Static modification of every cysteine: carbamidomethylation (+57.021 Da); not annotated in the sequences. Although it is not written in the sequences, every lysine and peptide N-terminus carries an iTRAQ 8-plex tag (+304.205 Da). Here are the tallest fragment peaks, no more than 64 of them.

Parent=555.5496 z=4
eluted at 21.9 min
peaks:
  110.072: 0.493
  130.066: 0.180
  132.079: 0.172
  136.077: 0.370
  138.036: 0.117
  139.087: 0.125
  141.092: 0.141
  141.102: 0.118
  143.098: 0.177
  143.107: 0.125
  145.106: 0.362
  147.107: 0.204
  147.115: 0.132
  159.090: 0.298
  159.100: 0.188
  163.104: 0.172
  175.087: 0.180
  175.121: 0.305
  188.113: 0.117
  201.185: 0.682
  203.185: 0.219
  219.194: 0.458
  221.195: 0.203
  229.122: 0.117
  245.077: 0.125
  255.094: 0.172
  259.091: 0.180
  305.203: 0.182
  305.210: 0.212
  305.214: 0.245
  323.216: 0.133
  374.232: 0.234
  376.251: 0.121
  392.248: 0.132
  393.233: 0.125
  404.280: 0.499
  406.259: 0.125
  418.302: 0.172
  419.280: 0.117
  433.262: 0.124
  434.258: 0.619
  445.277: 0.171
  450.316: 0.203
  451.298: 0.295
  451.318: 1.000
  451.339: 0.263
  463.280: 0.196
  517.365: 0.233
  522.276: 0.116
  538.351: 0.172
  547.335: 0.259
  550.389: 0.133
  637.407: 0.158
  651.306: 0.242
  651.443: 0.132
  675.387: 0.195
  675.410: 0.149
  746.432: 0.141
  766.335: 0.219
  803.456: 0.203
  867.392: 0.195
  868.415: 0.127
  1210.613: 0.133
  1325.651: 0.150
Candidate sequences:
  EIQAGEM(+15.99)VEFASGVK	99%
Precursor mass error: -3.2 ppm | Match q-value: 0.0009 | Precursor neutral mass: 2218.169 Da | Residues whose order the peaks leave open: E6-G13
What each peak is: intact tag (305.214); y(5)-H2O++ (374.232); a(1)+ (406.259); b(1)+ (434.258); y(1)+ (451.318); b(2)+ (547.335); y(2)+ (550.389); b(3)+ (675.387); b(4)+ (746.432); b(5)+ (803.456)

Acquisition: The biological material was derived from Arachis hypogaea. Proteolysis: trypsin. Run on TripleTOF 5600.